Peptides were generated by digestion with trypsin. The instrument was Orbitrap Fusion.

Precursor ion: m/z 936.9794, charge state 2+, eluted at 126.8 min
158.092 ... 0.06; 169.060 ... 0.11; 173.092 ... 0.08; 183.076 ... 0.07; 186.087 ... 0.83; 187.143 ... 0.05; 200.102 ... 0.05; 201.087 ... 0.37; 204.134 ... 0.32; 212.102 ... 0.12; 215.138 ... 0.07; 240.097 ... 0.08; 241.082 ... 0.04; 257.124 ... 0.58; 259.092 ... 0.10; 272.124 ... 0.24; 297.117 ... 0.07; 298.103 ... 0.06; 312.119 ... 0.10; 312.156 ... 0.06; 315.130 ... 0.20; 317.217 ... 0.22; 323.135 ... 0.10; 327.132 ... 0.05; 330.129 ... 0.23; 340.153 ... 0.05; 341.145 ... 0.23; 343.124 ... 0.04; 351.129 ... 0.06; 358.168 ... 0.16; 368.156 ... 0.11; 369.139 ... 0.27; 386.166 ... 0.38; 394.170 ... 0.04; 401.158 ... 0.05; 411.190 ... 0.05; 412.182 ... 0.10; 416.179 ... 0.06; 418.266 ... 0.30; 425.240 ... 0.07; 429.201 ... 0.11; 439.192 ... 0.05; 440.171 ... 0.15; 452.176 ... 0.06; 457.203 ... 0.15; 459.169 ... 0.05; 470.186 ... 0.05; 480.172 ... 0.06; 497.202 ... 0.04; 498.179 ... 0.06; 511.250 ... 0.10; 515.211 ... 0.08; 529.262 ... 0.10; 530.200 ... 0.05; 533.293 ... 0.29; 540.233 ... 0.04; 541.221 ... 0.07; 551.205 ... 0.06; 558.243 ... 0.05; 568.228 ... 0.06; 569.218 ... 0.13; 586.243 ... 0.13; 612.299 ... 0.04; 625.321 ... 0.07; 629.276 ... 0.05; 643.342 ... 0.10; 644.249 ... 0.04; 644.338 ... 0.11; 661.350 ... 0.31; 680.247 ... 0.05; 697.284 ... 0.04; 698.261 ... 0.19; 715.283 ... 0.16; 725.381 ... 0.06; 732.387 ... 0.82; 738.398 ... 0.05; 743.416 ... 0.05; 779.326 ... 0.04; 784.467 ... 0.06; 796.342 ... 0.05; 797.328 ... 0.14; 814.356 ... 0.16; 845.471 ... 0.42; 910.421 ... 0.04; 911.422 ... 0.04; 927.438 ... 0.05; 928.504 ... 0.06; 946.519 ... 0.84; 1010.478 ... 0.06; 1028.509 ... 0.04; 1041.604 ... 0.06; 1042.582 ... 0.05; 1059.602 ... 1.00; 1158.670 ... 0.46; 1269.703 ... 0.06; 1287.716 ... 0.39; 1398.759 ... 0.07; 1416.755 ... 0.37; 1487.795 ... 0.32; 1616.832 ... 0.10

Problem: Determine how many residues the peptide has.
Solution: It has 18 residues.

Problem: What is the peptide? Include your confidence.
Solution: ANAEAEEVLTLAQDTLGK [very strong]

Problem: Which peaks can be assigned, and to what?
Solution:
158.092	a2
169.060	b2-NH3
173.092	int(AE-CO)
183.076	int(AE-H2O)
186.087	b2
187.143	int(LT-CO)
200.102	int(AQ)
201.087	int(AE)
204.134	y2
215.138	int(LT)
240.097	b3-NH3
241.082	int(EE-H2O)
257.124	b3
259.092	int(EE)
272.124	int(AEA)
297.117	int(NAE-H2O)
312.119	int(EAE-H2O)
315.130	int(NAE)
317.217	y3
330.129	int(EAE)
368.156	b4-H2O
369.139	b4-NH3
386.166	b4
416.179	int(AQDT)
418.266	y4
439.192	b5-H2O
457.203	b5
459.169	int(EAEE)
533.293	y5
569.218	b6-NH3
586.243	b6
643.342	y6-H2O
661.350	y6
697.284	b7-H2O
698.261	b7-NH3
715.283	b7
732.387	y7
796.342	b8-H2O
797.328	b8-NH3
814.356	b8
845.471	y8
910.421	b9-NH3
911.422	b9-NH3 isotope
927.438	b9
928.504	y9-H2O
946.519	y9
1010.478	b10-H2O
1042.582	y10-NH3
1059.602	y10
1158.670	y11
1269.703	y12-H2O
1287.716	y12
1416.755	y13
1487.795	y14
1616.832	y15

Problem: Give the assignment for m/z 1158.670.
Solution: The identity of the m/z 1158.670 peak is y11: the last 11 residues (VLTLAQDTLGK), charge 1+.

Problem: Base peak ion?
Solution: mz=1059.602; ion=y10; description=the last 10 residues (LTLAQDTLGK), charge 1+